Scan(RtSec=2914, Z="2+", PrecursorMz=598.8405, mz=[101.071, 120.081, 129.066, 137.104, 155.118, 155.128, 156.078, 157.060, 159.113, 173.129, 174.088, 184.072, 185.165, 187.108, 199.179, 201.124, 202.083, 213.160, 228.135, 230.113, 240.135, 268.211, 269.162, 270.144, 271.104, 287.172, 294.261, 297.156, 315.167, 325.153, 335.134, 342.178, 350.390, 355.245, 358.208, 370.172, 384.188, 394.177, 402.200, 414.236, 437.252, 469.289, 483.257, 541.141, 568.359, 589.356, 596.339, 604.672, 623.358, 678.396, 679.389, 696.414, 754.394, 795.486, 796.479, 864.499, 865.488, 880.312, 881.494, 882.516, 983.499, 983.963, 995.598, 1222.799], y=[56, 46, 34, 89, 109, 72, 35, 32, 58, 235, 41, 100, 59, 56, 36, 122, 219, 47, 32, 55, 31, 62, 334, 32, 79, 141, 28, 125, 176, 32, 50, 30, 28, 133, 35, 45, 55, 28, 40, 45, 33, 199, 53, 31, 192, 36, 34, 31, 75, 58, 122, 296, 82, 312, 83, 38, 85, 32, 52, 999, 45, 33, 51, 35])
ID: GGSISVQVNSIK[+8.0142]
Probability: 0.99
Chemical formula: C44[13C]6H89N13[15N]2O18; Monoisotopic mass: 1195.6652 Da; Mass error: +1.0 ppm; From protein: Nucleolar and coiled-body phosphoprotein 1 (NOLC1, Q14978)
Fragment annotation: Imm-Q (101.071), y1 (155.128), SV-CO internal (159.113), SI-CO internal (173.129), a3 (174.088), b3-H2O (184.072), SV internal (187.108), SI internal (201.124), b3 (202.083), VQ internal (228.135), y2 (268.211), a4 (287.172), b4-H2O (297.156), b4 (315.167), QVN internal (342.178), y3 (355.245), b5-H2O (384.188), b5 (402.200), SVQV internal (414.236), y4 (469.289), b6-H2O (483.257), y5 (568.359), y6-H2O (678.396), y6-NH3 (679.389), y6 (696.414), y7 (795.486), y8-H2O (864.499), y8-NH3 (865.488), y8 (882.516), y9 (995.598)

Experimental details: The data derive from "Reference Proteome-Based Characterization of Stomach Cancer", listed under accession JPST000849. Sample organism: Homo sapiens. Recorded for this sample: strain: MKN-45; material: cells; health: stomach cancer; fraction: fraction 7. Digestion was done with trypsin. Measured on Q Exactive (HCD).